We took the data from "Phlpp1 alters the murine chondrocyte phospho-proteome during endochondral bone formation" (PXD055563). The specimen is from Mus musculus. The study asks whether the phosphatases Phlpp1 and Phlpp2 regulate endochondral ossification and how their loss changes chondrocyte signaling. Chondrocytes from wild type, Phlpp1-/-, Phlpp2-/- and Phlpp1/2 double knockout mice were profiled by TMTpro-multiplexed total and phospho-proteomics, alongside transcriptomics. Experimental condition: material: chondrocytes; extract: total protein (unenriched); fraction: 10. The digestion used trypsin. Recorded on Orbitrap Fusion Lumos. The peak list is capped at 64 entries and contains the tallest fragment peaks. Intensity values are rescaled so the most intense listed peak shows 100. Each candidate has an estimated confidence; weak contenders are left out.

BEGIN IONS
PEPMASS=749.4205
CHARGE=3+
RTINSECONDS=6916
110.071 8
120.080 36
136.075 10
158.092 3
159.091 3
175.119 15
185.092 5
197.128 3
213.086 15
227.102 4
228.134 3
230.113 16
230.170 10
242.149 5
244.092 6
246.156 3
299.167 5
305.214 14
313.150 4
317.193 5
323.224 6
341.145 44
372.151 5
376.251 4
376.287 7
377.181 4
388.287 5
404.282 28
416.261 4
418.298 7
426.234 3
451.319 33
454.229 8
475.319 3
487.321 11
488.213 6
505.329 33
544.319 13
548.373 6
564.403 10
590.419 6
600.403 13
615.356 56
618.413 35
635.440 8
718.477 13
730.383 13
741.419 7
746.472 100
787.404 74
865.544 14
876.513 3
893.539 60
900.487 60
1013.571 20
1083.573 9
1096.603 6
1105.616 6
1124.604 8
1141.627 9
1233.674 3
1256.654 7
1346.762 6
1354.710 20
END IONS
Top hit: (+304.21)-VTLQFPDQLLGDAGAVAAR (very high)
PTMs: a TMTpro tag on the N-terminus | Theoretical neutral mass: 2245.2391 Da | Precursor mass error: +0.2 ppm | Intensity explained: 79% | Bond coverage: 17 of 18 | From protein: 2-(3-amino-3-carboxypropyl)histidine synthase subunit 2 (Dph2, Q9CR25) | Position in protein: 50-68 | Measured neutral mass: 2245.240 Da
Assigned peaks: 175.119 is y1 | 246.156 is y2 | 317.193 is y3 | 416.261 is y4 | 544.319 is y6 | 615.356 is y7 | 730.383 is y8 | 787.404 is y9 | 900.487 is y10 | 1013.571 is y11 | 1141.627 is y12 | 1256.654 is y13 | 404.282 is b1 | 505.329 is b2 | 618.413 is b3 | 746.472 is b4 | 893.539 is b5 | 1105.616 is b7 | 1233.674 is b8 | 1346.762 is b9 | 158.092 is y1-NH3 | 1124.604 is y12-NH3 | 487.321 is b2-H2O | 600.403 is b3-H2O | 876.513 is b5-NH3 | 376.287 is a1 | 590.419 is a3 | 718.477 is a4 | 865.544 is a5 | 185.092 is internal-PD-CO | 213.086 is internal-PD | 228.134 is internal-GAV | 242.149 is internal-LQ | 244.092 is internal-DQ | 341.145 is internal-PDQ | 454.229 is internal-PDQL | 488.213 is internal-QFPD | 120.080 is imm(F) | 305.214 is intact tag